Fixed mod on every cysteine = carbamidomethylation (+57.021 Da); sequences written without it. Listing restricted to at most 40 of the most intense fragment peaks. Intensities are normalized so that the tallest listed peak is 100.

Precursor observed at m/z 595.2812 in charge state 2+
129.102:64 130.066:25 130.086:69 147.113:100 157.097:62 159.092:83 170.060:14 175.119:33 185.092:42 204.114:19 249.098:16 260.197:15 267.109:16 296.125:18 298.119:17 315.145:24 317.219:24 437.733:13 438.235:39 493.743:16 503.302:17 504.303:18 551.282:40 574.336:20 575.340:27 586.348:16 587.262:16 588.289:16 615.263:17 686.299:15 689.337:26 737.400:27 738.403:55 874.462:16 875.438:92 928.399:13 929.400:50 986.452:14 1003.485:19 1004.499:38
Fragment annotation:
* 159.092 = imm(W)
* 175.119 = y1
* 298.119 = b2-NH3
* 315.145 = b2
* 588.289 = y4
* 689.337 = y5
* 986.452 = y7-NH3
* 1003.485 = y7
Leading candidate: WQWTHFER (very high)
Chemical formula: C57H72N16O13
Monoisotopic mass: 1188.5465 Da
Precursor error: +1.2 ppm
Share of listed intensity explained: 18%
Neutral mass: 1188.548 Da

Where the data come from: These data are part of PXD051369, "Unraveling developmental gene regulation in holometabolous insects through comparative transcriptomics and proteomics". The analysed material came from Bombyx mori. The sample: material: whole animal; time: egg, freshly laid (white); stage: egg. The protease used was trypsin. MS instrument: Orbitrap Exploris 480 | fragmentation: HCD.